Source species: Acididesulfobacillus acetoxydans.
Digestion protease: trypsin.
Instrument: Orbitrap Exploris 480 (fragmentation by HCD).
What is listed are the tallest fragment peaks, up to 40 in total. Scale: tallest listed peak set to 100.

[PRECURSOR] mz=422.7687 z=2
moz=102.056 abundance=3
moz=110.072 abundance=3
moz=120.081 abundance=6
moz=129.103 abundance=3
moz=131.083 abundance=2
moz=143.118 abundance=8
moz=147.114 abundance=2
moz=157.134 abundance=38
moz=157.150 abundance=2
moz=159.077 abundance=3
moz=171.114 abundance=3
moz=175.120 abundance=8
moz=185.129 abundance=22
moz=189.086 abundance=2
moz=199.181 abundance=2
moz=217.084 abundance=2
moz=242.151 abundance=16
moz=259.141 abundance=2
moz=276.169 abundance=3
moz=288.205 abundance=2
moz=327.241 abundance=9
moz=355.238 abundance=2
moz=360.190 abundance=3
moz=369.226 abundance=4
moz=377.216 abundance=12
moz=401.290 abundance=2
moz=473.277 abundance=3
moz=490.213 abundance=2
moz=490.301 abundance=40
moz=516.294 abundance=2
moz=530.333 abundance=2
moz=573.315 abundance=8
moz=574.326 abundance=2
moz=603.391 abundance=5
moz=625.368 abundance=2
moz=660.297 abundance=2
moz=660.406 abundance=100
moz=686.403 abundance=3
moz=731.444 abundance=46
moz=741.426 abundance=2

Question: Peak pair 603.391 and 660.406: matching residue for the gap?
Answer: That is a gap of 57.015, so it matches glycine (G) (residue mass 57.021).

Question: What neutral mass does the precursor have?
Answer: First m/z − 1.00728, then × 2: 843.523 Da.

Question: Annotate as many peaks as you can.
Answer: 175.120 (y1 +R) | 276.169 (y2 +T) | 377.216 (y3 +T) | 490.301 (y4 +L) | 603.391 (y5 +I) | 660.406 (y6 +G) | 731.444 (y7 +A) | 185.129 (b2 +LA) | 242.151 (b3 +G) | 355.238 (b4 +I) | 259.141 (y2-NH3) | 360.190 (y3-NH3) | 473.277 (y4-NH3) | 157.134 (a2) | 327.241 (a4) | 143.118 (int. GI-CO) | 171.114 (int. GI)

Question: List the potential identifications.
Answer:
#1 LAGILTTR, 0.99

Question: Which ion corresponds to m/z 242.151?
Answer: That's b3 at m/z 242.151, in other words the first 3 residues (LAG), charge 1+.

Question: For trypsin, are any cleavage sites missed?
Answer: Missed sites: 0.

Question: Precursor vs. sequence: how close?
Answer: By calculation the m/z is 422.7662, which means an error of +6.0 ppm.